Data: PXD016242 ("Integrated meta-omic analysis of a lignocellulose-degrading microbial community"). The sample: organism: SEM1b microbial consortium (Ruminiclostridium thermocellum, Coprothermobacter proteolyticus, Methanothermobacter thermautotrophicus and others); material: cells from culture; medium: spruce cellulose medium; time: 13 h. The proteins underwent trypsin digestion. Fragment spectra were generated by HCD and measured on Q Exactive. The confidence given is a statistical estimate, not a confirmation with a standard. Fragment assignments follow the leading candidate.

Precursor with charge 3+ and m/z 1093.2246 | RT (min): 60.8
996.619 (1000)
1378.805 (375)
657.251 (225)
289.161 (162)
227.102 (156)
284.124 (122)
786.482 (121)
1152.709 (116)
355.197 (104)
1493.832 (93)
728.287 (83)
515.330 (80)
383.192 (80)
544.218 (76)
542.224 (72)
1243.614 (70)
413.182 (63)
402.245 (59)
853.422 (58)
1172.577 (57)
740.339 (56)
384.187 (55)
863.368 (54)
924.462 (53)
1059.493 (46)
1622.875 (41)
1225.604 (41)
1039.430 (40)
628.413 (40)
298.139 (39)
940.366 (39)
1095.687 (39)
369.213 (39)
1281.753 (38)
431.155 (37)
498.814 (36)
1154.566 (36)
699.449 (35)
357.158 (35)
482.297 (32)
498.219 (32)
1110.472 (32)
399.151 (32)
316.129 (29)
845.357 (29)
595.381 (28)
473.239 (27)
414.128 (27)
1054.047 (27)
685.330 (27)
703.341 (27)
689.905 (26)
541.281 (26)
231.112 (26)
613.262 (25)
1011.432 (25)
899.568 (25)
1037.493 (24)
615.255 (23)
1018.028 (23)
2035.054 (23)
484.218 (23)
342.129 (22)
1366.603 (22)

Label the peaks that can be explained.
- y3+ +GGR, 289.161
- y4+ +I, 402.245
- y5+ +L, 515.330
- y6+ +I, 628.413
- y7+ +A, 699.449
- y8+ +S, 786.482
- y9+ +I, 899.568
- y10+ +P, 996.619
- y10++, 498.814
- y11+ +V, 1095.687
- y12+ +G, 1152.709
- y13+ +E, 1281.753
- y14+ +P, 1378.805
- y14++, 689.905
- y15+ +D, 1493.832
- y16+ +E, 1622.875
- y19+ +PEW, 2035.054
- y19++, 1018.028
- b7+, 703.341
- b8+ +C[Carbamidomethyl], 863.368
- b10+ +PV, 1059.493
- b11+ +I, 1172.577
- b12+ +A, 1243.614
- b2-H2O+, 231.112
- b7-H2O+, 685.330
- b8-H2O+, 845.357
- b11-H2O+, 1154.566
- b12-H2O+, 1225.604
- int PE, 227.102
- int PEG, 284.124
- int APE, 298.139
- int EW, 316.129
- int EDP, 342.129
- int C[Carbamidomethyl]PV, 357.158
- int PISA, 369.213
- int PEGV, 383.192
- int PASQ, 384.187
- int DPEG, 399.151
- int PEW, 413.182
- int WED, 431.155
- int PISAI, 482.297
- int APEW, 484.218
- int PEWE, 542.224
- int PASQC[Carbamidomethyl], 544.218
- int PISAIL, 595.381
- int PEWED, 657.251

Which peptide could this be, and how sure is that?
FTAPASQC[Carbamidomethyl]PVIAPEWEDPEGVPISAILIGGR
Confidence: 99%

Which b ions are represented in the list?
b7, b8, b10, b11 and b12.